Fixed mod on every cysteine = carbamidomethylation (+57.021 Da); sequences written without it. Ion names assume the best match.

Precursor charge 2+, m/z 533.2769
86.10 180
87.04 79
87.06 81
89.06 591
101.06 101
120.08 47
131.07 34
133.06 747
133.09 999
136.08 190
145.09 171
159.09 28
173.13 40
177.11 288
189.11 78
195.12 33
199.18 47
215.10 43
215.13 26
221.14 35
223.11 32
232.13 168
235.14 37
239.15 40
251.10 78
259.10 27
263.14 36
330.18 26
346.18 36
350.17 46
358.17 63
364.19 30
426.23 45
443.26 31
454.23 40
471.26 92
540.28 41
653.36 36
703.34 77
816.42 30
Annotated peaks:
86.10 → imm(L/I)
87.06 → imm(N)
133.06 → y(1)
136.08 → imm(Y)
215.10 → y(2)-NH3
232.13 → y(2)
259.10 → int GSN
346.18 → int LSY-H2O
350.17 → int SYV
358.17 → int GSNV
364.19 → int LSY
443.26 → a(5)
454.23 → b(5)-NH3
471.26 → b(5)
653.36 → b(7)-H2O
816.42 → b(8)-H2O
Top candidate: IGSNVLSYVN [0.75]
Precursor neutral mass: 1064.539 Da

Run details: Species: Arabidopsis thaliana. Sample details: strain: Col-0; material: root; treatment: biotin 150 µM, 1 h; extract: streptavidin pull-down of biotinylated proteins. Proteolysis was carried out with trypsin. The peptides were measured on Q Exactive HF. Where isotope peaks gave a fragment's charge, it was converted to its singly charged m/z.